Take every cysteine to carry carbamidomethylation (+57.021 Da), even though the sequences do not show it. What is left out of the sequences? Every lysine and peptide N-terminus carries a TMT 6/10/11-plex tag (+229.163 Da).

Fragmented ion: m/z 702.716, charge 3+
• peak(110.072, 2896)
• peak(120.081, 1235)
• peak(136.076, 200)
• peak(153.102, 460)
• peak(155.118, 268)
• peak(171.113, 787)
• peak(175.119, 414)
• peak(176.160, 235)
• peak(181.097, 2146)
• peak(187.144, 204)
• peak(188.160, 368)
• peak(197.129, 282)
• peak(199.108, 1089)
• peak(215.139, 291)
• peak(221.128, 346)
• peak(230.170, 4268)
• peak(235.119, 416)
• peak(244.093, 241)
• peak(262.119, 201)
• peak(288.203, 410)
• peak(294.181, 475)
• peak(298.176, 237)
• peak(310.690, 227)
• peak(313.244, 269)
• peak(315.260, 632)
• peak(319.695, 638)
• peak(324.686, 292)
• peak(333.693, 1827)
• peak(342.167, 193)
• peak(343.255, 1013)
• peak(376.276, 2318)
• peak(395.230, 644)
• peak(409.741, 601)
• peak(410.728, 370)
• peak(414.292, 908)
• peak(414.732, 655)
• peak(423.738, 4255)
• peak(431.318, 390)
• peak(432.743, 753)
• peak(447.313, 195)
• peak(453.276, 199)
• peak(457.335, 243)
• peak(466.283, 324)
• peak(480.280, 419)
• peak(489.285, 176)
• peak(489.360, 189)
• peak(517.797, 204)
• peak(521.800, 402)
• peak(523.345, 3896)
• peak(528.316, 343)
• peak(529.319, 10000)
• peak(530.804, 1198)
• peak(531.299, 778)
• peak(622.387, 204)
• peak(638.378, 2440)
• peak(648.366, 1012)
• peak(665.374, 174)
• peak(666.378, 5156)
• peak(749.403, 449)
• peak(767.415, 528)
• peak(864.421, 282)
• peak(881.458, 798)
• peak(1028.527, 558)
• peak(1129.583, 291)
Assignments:
376.28 y1 +K
523.35 y2 +F
638.38 y3 +D
767.42 y4 +E
881.46 y5 +N
1028.53 y6 +F
1129.58 y7 +T
343.26 b1 +I
414.29 b2 +A
529.32 b3 +D
666.38 b4 +H
333.69 b4++
432.74 b6++ +PT
489.29 b7++ +L
749.40 y4-H2O
648.37 b4-H2O
324.69 b4-H2O++
423.74 b6-H2O++
480.28 b7-H2O++
530.80 b8-H2O++
315.26 a1
171.11 PT-CO internal
181.10 PT-H2O internal
187.14 TL-CO internal
197.13 TL-H2O internal
199.11 PT internal
215.14 TL internal
235.12 HP internal
244.09 NE internal
262.12 FN internal
110.07 H immonium
120.08 F immonium
230.17 tag ion
Putative peptide: IADHPTLTFNEDFK [secure]
Mods: only the fixed ones | Calculated mass: 2105.1199 Da | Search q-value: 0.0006 | Protein's organism: Mus musculus | Order taken from the database: P5-T6

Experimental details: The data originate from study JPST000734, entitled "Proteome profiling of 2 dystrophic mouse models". The sample was taken from Mus musculus. Sample conditions: strain: C57BL/6 background; material: tibialis anterior muscle; health: mixed: healthy and Duchenne muscular dystrophy models; time: 80 weeks of age; multiplexed genotypes: wild type, mdx, mdx52 (3 mice each); fraction: IEF fraction 53. Protease used: trypsin. Acquired on Q Exactive with HCD.